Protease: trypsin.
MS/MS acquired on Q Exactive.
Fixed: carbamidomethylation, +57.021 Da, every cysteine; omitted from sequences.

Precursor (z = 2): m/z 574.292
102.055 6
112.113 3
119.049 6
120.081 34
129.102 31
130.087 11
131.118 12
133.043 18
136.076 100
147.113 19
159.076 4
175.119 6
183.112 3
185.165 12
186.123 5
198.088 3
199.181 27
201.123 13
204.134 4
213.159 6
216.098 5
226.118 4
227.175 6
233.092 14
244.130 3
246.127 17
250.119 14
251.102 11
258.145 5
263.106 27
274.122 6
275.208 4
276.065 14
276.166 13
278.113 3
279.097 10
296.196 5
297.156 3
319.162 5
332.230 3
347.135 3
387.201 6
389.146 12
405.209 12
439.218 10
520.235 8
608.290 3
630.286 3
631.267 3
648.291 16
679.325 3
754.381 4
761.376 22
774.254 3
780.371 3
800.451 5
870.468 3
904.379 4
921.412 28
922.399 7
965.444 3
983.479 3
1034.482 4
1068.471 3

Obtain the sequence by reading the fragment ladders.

The precursor at m/z 574.292 with charge 2+ has a neutral mass of 1146.569 Da.

y series, C-terminal end first, starting from the mass of water plus a proton (19.018):
y1 175.119: +156.101 = R
y2 276.166: +101.047 = T
y3 405.209: +129.043 = E
y4 520.235: +115.026 = D
y5 648.291: +128.056 = Q
y6 761.376: +113.085 = L/I
y7 921.412: +160.036 = C(+57.02)
y8 1034.482: +113.070 = L/I
Step from the final y ion to the whole peptide (MH+): 113.09 = L/I

b ions read from the N-terminal end; the starting point is a proton (1.007):
b2 227.175: +226.168 = possibly L/I + L/I
b3 387.201: +160.026 = C(+57.02)

The matched peptide is LLCLQDETR, calculated mass 1146.570 Da. Caveat: nothing in these steps tells L from I.

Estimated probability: 0.99
Marked peaks: y1+ 175.119, y2+ 276.166, y3+ 405.209, y4+ 520.235, y5+ 648.291, y6+ 761.376, y7+ 921.412, y8+ 1034.482, b2+ 227.175, b3+ 387.201, y5-H2O+ 630.286, y5-NH3+ 631.267, y7-NH3+ 904.379, a2+ 199.181, immonium E 102.055, immonium C(cam) 133.043